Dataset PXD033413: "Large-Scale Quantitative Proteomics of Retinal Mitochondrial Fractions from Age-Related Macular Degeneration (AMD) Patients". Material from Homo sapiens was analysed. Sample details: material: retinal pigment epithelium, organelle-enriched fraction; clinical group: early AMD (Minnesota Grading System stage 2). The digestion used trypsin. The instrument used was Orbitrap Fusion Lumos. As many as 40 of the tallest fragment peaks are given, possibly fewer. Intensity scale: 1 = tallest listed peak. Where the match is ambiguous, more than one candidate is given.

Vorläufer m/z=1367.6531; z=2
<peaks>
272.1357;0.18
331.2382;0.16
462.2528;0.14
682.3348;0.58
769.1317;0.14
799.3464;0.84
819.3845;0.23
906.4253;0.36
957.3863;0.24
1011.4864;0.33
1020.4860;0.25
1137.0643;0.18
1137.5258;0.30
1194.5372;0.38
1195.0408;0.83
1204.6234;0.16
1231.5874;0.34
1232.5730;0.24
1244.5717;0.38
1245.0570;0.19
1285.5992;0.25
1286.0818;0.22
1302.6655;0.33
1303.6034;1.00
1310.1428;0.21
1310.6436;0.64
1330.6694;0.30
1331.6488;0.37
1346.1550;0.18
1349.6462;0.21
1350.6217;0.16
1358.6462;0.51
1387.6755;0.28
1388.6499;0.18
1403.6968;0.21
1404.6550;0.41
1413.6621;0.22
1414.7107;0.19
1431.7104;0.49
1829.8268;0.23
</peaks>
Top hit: DRHFAGDVLGYVTPWNSHGYDVTK
Probability: 99%
Chemical formula: C124H176N34O37
Cleavages seen: 13 of 23
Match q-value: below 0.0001
Protein match: Chitinase domain-containing protein 1 (CHID1, Q9BWS9)
Protein's organism: Homo sapiens
Precursor neutral mass: 2733.292 Da
Order not shown by the fragments: H3-D7, V8-L9, G10-Y11, P14-W15, G19-Y20, V22-K24
Matched peaks:
<peaks>
272.1357;0.18 "b2"
331.2382;0.16 "?"
462.2528;0.14 "y4"
682.3348;0.58 "y6"
769.1317;0.14 "?"
799.3464;0.84 "b7"
819.3845;0.23 "y7"
906.4253;0.36 "y8"
957.3863;0.24 "?"
1011.4864;0.33 "b9"
1020.4860;0.25 "y9"
1137.0643;0.18 "?"
1137.5258;0.30 "?"
1194.5372;0.38 "b21^2"
1195.0408;0.83 "b21^2+i"
1204.6234;0.16 "?"
1231.5874;0.34 "b11"
1232.5730;0.24 "?"
1244.5717;0.38 "?"
1245.0570;0.19 "?"
1285.5992;0.25 "y11-H2O"
1286.0818;0.22 "b23-NH3^2"
1302.6655;0.33 "?"
1303.6034;1.00 "y11"
1310.1428;0.21 "y23^2"
1310.6436;0.64 "y23^2+i"
1330.6694;0.30 "b12"
1331.6488;0.37 "?"
1346.1550;0.18 "?"
1349.6462;0.21 "?"
1350.6217;0.16 "?"
1358.6462;0.51 "parent-H2O^2"
1387.6755;0.28 "?"
1388.6499;0.18 "?"
1403.6968;0.21 "a13"
1404.6550;0.41 "y12"
1413.6621;0.22 "?"
1414.7107;0.19 "?"
1431.7104;0.49 "b13"
1829.8268;0.23 "?"
</peaks>